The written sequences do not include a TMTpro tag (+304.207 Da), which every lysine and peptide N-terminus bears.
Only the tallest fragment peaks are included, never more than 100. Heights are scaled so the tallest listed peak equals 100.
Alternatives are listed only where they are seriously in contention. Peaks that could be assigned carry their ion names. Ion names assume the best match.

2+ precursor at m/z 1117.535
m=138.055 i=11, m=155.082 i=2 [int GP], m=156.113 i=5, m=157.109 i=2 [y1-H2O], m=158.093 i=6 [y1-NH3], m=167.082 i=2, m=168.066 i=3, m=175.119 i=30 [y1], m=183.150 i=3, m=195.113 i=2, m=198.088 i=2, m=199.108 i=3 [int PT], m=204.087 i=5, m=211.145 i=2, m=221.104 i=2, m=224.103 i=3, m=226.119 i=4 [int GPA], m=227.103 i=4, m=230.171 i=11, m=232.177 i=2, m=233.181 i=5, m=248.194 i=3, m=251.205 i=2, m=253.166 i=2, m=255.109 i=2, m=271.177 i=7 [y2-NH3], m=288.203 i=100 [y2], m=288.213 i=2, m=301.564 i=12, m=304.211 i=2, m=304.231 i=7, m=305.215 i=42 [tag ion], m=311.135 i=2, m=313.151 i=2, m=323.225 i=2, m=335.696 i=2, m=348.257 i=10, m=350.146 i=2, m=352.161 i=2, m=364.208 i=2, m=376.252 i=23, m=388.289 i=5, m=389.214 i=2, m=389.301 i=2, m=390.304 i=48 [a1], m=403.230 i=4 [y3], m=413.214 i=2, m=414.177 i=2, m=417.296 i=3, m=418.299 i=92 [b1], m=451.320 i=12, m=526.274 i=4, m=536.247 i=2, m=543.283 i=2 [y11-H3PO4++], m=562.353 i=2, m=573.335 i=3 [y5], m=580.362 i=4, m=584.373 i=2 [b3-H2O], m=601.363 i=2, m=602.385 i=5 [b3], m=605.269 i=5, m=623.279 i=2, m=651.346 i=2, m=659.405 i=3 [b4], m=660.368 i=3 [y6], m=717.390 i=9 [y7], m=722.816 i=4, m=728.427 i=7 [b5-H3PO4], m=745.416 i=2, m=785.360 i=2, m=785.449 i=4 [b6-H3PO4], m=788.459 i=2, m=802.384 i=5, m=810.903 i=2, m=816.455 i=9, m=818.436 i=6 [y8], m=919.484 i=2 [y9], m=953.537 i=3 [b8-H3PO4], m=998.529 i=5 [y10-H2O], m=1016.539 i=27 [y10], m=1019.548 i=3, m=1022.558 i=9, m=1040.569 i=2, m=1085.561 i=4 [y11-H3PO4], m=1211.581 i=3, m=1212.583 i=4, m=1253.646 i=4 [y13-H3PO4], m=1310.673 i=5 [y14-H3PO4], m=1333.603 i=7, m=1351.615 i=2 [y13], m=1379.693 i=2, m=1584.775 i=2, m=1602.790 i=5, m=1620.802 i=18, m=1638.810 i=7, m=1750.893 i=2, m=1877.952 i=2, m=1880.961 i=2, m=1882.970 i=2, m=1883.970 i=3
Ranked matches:
  LPSGS[Phospho]GPAS[Phospho]PTTGSAVDIR (prob. 90%)
Matched intensity: 60%; Backbone bonds with an ion: 13 of 18; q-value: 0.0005; Observed mass: 2233.055 Da; Stretches of unproven order: P2-S3, S5-G6, P7-S9, A15-V16

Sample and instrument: Source organism: Mus musculus. Sample details: material: brain. The proteins were cleaved with trypsin. The spectra come from Q Exactive HF, and fragmentation was by HCD.